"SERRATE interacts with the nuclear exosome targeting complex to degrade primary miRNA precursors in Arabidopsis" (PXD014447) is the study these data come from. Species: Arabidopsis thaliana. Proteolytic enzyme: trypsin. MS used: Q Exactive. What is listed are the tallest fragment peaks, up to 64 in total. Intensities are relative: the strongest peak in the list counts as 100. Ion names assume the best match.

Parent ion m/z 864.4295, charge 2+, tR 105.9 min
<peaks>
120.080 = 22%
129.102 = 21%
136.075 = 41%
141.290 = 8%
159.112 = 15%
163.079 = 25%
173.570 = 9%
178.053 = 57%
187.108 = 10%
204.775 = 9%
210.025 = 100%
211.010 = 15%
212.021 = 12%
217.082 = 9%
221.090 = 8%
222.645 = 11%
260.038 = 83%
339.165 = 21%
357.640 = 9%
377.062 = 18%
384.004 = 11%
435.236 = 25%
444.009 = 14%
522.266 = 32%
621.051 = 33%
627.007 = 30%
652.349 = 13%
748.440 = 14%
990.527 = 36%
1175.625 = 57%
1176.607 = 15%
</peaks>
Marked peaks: 1175.625 y11 | 136.075 imm. Y | 990.527 y9 | 522.266 y4 | 435.236 y3 | 120.080 imm. F | 748.440 y6 | 652.349 y12++
Sequence: FGYGQGQGGQLLSPYR
Estimated probability: 90%
Calculated monoisotopic mass: 1726.8427 Da | Mass error: +1.0 ppm | Explained intensity: 31% | Bond coverage: 6 of 15 | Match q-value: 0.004 | Observed mass: 1726.844 Da | Residues the ladder does not order: F1-G4, G6-Q7, G8-Q10, P14-R16